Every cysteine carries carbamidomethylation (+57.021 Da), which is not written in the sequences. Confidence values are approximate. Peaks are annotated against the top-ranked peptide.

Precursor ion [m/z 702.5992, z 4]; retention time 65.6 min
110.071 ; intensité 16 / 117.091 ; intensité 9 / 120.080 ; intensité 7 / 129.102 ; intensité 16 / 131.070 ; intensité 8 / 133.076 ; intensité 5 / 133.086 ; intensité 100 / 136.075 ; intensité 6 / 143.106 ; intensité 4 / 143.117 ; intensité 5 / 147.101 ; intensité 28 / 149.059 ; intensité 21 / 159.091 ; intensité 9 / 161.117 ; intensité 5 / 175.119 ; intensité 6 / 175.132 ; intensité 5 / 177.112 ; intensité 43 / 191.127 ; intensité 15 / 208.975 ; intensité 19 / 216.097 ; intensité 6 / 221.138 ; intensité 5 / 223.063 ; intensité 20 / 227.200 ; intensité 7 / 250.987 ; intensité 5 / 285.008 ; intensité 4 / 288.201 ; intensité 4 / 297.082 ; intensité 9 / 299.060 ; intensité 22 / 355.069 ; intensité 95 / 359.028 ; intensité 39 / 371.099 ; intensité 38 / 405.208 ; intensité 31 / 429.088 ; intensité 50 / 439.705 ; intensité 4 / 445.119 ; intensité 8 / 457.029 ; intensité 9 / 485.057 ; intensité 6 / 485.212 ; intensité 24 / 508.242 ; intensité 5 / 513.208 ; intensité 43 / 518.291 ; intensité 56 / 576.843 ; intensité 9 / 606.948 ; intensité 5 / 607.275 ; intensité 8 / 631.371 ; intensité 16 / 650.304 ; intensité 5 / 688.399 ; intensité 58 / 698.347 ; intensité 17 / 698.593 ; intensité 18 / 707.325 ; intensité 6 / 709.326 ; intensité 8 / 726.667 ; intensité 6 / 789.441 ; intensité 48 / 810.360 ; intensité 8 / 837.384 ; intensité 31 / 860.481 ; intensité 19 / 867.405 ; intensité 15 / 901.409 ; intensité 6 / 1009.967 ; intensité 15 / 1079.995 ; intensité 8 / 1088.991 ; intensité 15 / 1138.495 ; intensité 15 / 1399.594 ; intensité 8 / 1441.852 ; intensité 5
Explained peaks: y1 = 175.119; y3 = 405.208; y4 = 518.291; y5 = 631.371; y6 = 688.399; y7 = 789.441; y8 = 860.481; b4 = 513.208; b6 = 709.326; b8 = 837.384; b10 = 1138.495; b14++ = 810.360; b16+++ = 607.275; b18++ = 1009.967; b19+++ = 707.325; b20++ = 1088.991; b16-H2O++ = 901.409; b20-H2O++ = 1079.995; a4 = 485.212; parent-NH3++++ = 698.347; imm. H = 110.071; imm. Y = 136.075; imm. W = 159.091; parent-NH3++++ isotope = 698.593
Match: [-17.0265]-QTYHPVGAWDSKEHLSQATGILTER
How sure: 99%
Mods: cyclisation to pyroglutamate on the N-terminus; Bond coverage: 13 of 24; Protein match: Lysozyme g-like protein 2 (LYG2, Q86SG7); Protein positions: 131-155; Neutral mass: 2806.368 Da; Residues whose order the peaks leave open: Q1-H4, P5-V6, G7-A8, W9-D10, S11-H14, L15-S16, T23-E24

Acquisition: The sample was obtained from Homo sapiens. The sample was digested using trypsin. The data were collected using HCD fragmentation.